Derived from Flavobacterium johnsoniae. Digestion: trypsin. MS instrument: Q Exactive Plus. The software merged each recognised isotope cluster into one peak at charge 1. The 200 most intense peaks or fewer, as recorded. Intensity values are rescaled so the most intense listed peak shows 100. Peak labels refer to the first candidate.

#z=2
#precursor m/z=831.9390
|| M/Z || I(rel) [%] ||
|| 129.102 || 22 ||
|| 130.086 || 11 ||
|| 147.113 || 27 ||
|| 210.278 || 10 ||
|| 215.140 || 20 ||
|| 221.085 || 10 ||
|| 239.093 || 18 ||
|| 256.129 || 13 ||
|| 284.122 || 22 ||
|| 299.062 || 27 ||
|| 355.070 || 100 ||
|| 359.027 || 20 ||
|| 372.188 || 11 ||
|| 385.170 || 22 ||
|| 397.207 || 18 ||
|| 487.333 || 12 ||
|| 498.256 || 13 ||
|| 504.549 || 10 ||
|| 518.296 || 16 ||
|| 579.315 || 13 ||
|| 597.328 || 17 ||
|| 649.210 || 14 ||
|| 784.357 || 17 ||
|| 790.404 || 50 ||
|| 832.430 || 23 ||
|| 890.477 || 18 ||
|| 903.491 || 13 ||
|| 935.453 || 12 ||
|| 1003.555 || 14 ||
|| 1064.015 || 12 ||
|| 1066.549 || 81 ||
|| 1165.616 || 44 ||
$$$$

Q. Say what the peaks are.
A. 1066.549 y11, 790.404 y9, 1165.616 y12, 147.113 y1, 129.102 y1-H2O, 385.170 b4, 284.122 int PGE, 397.207 int PGEL, 597.328 b6, 518.296 y6, 903.491 y10, 256.129 b3, 498.256 b5, 579.315 b6-H2O, 130.086 y1-NH3

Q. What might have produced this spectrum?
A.
#1 TPGELVYISGQSGGLGK, 99%

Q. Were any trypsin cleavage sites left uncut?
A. None present.

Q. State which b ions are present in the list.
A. b3, b4, b5 and b6.

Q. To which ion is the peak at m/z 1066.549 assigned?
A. The annotation at m/z 1066.549 is y11, which stands for the last 11 residues (YISGQSGGLGK), charge 1+.

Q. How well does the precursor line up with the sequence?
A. By calculation the m/z is 831.9385, which means an error of +0.6 ppm.